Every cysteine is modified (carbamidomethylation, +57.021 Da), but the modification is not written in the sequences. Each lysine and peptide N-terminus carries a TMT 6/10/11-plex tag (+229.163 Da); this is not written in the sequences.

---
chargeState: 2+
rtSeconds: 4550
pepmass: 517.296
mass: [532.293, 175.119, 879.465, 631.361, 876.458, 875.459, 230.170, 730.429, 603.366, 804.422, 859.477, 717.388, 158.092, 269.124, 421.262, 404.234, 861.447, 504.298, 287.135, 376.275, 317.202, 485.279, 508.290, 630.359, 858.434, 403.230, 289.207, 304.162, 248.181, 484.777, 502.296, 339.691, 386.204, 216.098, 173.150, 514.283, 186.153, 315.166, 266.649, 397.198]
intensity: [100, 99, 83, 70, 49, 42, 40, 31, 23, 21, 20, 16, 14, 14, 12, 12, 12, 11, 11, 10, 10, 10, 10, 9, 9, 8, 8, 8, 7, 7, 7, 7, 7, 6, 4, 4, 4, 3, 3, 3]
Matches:
1) SSQVVER [0.99]
Chemical formula: C40[13C]4H77N12[15N]O15
Cleavages seen: 6 of 6
Species: Homo sapiens
Precursor neutral mass: 1032.577 Da
Peptide ends: one end was not made by the enzyme
Interpreted peaks:
ion	m/z
y1-NH3	158.09
y1	175.12
internal SQ	216.10
whole tag	230.17
y2-NH3	287.14
a1	289.21
y2	304.16
internal SQV	315.17
b1	317.20
y3-NH3	386.20
y3	403.23
b2	404.23
y4	502.30
a3	504.30
precursor-H2O²⁺	508.29
b3-H2O	514.28
b3	532.29
a4	603.37
y5	630.36
b4	631.36
y6	717.39
b5	730.43
b6	859.48

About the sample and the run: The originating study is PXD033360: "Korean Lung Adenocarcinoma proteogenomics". The origin of the sample is Homo sapiens. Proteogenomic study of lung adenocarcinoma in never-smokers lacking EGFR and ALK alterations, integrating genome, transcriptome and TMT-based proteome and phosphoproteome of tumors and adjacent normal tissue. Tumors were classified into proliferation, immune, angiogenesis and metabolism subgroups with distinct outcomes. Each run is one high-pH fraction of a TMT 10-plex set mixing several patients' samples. Experimental condition: material: lung tissue; clinical group: never-smoker lung adenocarcinoma without EGFR or ALK alteration; extract: tryptic peptides, high-pH reversed-phase fraction, global proteome; fraction: 17. The protein sample was treated with trypsin for digestion. The fragmentation method was HCD, and the measurements were made on Q Exactive.